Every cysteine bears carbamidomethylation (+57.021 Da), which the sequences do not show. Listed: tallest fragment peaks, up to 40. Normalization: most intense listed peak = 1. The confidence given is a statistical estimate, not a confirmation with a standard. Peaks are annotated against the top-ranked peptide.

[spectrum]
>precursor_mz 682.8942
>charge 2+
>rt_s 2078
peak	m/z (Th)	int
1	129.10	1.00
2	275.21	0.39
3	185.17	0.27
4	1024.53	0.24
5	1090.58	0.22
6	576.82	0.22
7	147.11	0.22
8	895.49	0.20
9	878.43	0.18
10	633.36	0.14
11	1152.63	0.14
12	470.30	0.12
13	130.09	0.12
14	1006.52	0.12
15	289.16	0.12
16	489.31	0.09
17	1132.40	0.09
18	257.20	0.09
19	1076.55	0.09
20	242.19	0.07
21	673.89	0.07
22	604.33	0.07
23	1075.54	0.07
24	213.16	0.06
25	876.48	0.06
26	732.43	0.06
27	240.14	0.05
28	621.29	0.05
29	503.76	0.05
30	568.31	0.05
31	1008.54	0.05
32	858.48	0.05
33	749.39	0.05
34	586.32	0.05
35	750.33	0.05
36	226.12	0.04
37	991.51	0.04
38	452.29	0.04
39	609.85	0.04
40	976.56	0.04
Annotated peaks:
  147.11 y1
  275.21 y2
  489.31 y4
  604.33 y5
  895.49 y7
  1024.53 y8
  1152.63 y9
  576.82 y9(2+)
  213.16 b2
  470.30 b4
  633.36 b5
  876.48 b7
  1090.58 b9
  609.85 b10(2+)
  129.10 y1-H2O
  130.09 y1-NH3
  257.20 y2-H2O
  586.32 y5-H2O
  1006.52 y8-H2O
  503.76 y8-H2O(2+)
  568.31 y9-NH3(2+)
  452.29 b4-H2O
  858.48 b7-H2O
  185.17 a2
  673.89 precursor-H2O(2+)
  242.19 int(LK)
Likeliest peptide: VLKEYKDVDKK - very high
Modifications: none | Molecular formula: C62H105N15O19 | Precursor error: +2.0 ppm | Bond coverage: 8 of 10 | From protein: Adenylyl cyclase-associated protein 1 (CAP1, Q01518) | Position in protein: 168-178 | Taxon: Homo sapiens | Observed mass: 1363.774 Da | Stretches of unproven order: V1-L2, V8-D9

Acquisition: The biological source of the sample is Homo sapiens. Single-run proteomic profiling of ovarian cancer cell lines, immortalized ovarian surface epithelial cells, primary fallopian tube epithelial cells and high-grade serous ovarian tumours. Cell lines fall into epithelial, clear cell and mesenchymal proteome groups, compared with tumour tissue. Experimental condition: material: cell line; strain: PEO1. Proteins were subjected to digestion with trypsin. The technique used to fragment the peptides was HCD.